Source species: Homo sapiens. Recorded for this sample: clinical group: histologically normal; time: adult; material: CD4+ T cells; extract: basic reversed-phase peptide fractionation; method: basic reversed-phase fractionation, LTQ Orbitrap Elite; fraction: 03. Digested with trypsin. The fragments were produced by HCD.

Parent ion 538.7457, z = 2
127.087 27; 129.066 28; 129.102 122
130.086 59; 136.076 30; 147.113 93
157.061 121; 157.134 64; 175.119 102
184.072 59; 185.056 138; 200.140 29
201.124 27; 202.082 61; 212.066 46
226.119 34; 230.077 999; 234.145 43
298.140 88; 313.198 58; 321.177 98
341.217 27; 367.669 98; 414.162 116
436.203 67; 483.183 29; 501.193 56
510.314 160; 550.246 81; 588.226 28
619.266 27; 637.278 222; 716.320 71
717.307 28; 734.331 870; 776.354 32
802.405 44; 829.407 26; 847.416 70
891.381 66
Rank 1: N[+0.9840]NLPSNDSSK (weak, 60%) / NN[+0.9840]LPSNDSSK (very weak, 35%)
The peaks do not settle the modification site.
Observed mass: 1075.477 Da
Fragment annotation (best match): 230.08 is b2, 734.33 is y7, 637.28 is y6, 129.10 is y1-H2O, 414.16 is internal-PSND, 367.67 is y7++, 321.18 is y3, 147.11 is y1, 550.25 is y5, 716.32 is y7-H2O, 847.42 is y8, 436.20 is y4, 202.08 is a2, 130.09 is y1-NH3, 501.19 is internal-PSNDS, 212.07 is b2-H2O, 234.15 is y2, 588.23 is internal-PSNDSS, 717.31 is y7-NH3, 619.27 is y6-H2O, 829.41 is y8-H2O